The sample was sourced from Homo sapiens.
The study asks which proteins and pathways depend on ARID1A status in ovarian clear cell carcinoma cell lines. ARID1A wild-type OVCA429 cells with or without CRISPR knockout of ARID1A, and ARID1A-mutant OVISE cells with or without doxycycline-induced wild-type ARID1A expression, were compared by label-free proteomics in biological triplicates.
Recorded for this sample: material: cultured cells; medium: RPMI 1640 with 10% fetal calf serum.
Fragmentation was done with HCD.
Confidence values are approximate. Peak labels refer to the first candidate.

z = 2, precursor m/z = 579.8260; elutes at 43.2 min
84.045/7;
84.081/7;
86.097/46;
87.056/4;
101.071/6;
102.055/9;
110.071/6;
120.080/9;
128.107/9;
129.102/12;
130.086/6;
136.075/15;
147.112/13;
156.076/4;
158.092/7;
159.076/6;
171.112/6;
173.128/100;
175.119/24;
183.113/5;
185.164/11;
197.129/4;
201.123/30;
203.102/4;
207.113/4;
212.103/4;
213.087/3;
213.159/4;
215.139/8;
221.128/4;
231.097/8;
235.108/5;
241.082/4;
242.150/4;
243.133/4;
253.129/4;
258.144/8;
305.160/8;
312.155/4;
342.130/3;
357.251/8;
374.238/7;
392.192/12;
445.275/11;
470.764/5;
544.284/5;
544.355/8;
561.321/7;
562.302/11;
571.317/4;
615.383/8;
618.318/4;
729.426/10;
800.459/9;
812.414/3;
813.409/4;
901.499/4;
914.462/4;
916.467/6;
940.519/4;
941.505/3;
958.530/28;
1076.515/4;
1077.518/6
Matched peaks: 147.112 [y1 +K], 374.238 [y4 +GAV], 445.275 [y5 +A], 615.383 [y7 +AV], 729.426 [y8 +N], 800.459 [y9 +A], 901.499 [y10 +T], 958.530 [y11 +G], 201.123 [b2 +SI], 258.144 [b3 +G], 129.102 [y1-H2O], 130.086 [y1-NH3], 940.519 [y11-H2O], 941.505 [y11-NH3], 470.764 [y11-H2O++], 183.113 [b2-H2O], 173.128 [a2], 571.317 [prec-NH3++], 159.076 [int. GT], 171.112 [int. IG], 242.150 [int. AVA], 84.081 [imm K-NH3], 86.097 [imm L/I], 87.056 [imm N]
ID: SIGTANAVAGAVK [near certain, 99%]
Modifications: none
Elemental formula: C49H87N15O17
Calculated mass: 1157.6404 Da
Matched intensity: 56%
Protein's organism: Homo sapiens
Observed mass: 1157.637 Da